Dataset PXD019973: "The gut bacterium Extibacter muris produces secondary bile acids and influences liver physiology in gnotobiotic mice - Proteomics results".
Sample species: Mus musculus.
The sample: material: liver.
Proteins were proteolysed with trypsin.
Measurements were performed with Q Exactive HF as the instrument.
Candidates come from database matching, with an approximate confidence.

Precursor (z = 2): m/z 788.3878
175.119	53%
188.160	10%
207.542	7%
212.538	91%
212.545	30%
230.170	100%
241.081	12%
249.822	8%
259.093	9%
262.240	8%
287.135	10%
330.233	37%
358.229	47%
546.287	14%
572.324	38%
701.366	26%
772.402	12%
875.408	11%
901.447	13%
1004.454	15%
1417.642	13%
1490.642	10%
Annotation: 230.170: tag ion, 175.119: y1, 358.229: b1, 572.324: b3, 330.233: a1, 701.366: b4, 1004.454: y8, 546.287: y4, 901.447: b6, 241.081: int. EE-H2O, 772.402: b5, 875.408: y7, 287.135: y2-NH3, 259.093: int. EE
Potential peptides:
1. (tmt)-QVDEAEEEIER (confidence 99%)
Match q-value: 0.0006
Protein match: Cingulin (Cgn, P59242)
Residues: 1101-1111
Taxon: Mus musculus